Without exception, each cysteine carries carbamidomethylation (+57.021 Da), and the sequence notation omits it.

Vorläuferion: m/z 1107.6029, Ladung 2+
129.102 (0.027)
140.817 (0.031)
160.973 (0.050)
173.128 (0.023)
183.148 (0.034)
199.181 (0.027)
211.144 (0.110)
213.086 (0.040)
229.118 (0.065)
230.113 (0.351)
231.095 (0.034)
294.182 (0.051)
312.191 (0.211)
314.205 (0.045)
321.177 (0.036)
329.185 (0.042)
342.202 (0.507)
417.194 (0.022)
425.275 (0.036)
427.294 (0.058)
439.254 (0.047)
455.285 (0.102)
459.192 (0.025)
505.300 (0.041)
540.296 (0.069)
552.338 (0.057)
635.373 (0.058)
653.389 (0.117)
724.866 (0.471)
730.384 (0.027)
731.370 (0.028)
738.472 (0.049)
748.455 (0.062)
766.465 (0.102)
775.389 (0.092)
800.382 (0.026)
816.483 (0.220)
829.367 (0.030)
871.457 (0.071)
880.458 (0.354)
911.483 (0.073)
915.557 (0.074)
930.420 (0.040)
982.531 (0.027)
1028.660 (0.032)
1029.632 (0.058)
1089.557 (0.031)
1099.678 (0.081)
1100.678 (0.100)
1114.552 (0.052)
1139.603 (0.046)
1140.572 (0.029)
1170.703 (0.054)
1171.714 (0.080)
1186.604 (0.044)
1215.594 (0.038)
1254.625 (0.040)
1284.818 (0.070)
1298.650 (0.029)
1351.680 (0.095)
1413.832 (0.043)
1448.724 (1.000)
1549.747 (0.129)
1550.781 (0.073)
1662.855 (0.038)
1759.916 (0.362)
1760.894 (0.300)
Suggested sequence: LDLLPLTPPDEVYQTALTSK
P(correct): 99%
PTMs: none
Calculated monoisotopic mass: 2213.1831 Da
Precursor error: +3.7 ppm
Share of listed intensity explained: 67%
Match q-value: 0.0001
Neutral mass: 2213.191 Da
Order not shown by the fragments: L1-D2, E11-V12, Y13-K20
Peaks accounted for: 129.102 is y1-18, 183.148 is int(LP-28), 211.144 is int(LP), 213.086 is int(PD), 229.118 is b2, 230.113 is int(QT), 294.182 is int(PLT-18), 312.191 is int(PLT), 314.205 is a3, 342.202 is b3, 425.275 is int(LPLT), 427.294 is a4, 439.254 is int(DLLP), 455.285 is b4, 552.338 is b5, 724.866 is y13^2+, 738.472 is a7, 748.455 is b7-18, 766.465 is b7, 775.389 is y14^2+, 871.457 is y16-18^2+, 880.458 is y16^2+, 911.483 is y8, 1139.603 is y10, 1254.625 is y11, 1351.680 is y12, 1448.724 is y13, 1662.855 is y15, 1759.916 is y16

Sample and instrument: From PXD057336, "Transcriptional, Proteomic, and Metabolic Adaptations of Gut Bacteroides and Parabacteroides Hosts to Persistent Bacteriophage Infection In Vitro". Enzyme: trypsin. Acquisition details: instrument Orbitrap Exploris 480, fragmentation HCD.